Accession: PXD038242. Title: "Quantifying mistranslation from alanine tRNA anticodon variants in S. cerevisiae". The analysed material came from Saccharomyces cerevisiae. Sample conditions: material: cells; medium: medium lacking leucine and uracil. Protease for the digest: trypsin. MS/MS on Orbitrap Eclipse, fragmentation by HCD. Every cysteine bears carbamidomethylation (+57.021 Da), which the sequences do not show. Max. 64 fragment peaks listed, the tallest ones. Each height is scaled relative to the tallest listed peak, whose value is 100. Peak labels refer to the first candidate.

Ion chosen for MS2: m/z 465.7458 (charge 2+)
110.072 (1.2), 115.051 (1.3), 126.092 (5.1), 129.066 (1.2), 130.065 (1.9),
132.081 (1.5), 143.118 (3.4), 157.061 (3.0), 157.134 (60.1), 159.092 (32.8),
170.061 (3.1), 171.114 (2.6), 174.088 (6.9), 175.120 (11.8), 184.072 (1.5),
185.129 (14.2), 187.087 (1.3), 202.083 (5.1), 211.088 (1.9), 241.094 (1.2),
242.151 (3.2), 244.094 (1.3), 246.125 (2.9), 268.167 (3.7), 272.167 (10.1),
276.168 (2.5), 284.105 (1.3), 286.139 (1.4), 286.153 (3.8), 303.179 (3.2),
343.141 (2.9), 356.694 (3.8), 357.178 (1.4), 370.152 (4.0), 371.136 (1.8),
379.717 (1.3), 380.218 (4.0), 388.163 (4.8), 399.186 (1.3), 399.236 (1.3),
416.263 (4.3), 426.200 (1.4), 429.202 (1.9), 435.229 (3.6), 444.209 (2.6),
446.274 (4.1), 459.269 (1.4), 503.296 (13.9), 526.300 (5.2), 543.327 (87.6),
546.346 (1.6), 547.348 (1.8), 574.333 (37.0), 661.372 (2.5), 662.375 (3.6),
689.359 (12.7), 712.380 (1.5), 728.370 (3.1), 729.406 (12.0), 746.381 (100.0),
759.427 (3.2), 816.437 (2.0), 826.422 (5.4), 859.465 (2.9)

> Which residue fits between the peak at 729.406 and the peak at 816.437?
The step is 87.031; serine (S) has residue mass 87.032 and matches it.

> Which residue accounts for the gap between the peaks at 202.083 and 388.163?
The step is 186.080; tryptophan (W) has residue mass 186.079 and matches it.

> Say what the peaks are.
175.120 = y1 | 276.168 = y2 | 446.274 = y3 | 543.327 = y4 | 272.167 = y4++ | 729.406 = y5 | 816.437 = y6 | 202.083 = b2 | 388.163 = b3 | 526.300 = y4-NH3 | 712.380 = y5-NH3 | 356.694 = y5-NH3++ | 184.072 = b2-H2O | 370.152 = b3-H2O | 371.136 = b3-NH3 | 174.088 = a2 | 126.092 = imm(K(ac)-NH3) | 143.118 = imm(K(ac)) | 159.092 = imm(W)

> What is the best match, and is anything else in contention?
NSWPK(ac)TR [0.99]

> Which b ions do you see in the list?
b2 and b3.